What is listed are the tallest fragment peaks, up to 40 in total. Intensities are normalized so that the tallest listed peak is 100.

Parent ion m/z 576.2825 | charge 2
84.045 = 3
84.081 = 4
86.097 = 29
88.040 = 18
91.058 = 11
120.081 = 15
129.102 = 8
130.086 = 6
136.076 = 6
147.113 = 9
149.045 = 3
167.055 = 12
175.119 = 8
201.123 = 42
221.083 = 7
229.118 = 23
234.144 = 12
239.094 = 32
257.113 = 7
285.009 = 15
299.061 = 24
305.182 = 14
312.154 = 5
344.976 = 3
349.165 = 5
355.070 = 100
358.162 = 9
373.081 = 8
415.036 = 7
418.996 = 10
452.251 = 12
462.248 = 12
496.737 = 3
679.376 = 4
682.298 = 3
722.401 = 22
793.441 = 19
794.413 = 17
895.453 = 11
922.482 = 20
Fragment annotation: 147.11 -> y1, 234.14 -> y2, 305.18 -> y3, 452.25 -> y4, 679.38 -> y6, 895.45 -> y8, 257.11 -> b2, 358.16 -> b3, 129.10 -> y1-H2O, 130.09 -> y1-NH3, 496.74 -> y9-H2O²⁺, 682.30 -> b6-H2O, 229.12 -> a2, 84.08 -> immonium K-NH3, 86.10 -> immonium L/I, 88.04 -> immonium D, 120.08 -> immonium F
Putative peptide: (fo)-LDTDNLFASK (confidence 0.85) or another sequence or form (confidence 0.15)
Chemical formula: C50H78N12O19
Calculated mass: 1150.5506 Da
Mass error: -0.1 ppm
Intensity explained: 32%
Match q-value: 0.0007

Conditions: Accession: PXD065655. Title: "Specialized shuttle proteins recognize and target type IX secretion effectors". Source organism: Flavobacterium johnsoniae. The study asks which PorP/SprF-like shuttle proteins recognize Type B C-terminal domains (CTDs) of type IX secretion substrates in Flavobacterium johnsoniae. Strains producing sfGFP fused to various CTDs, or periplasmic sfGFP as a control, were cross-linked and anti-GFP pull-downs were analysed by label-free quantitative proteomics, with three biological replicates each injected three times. The sample: strain: CJ1827 (streptomycin-resistant derivative of ATCC 17061); material: cell lysate; medium: Casitone Yeast Extract (CYE); extract: anti-GFP co-immunoprecipitation after DSSO cross-linking. The peptides come from proteins digested with trypsin. Spectra from Q Exactive Plus. Fragment peaks have been charge-reduced to 1+ wherever their charge could be determined.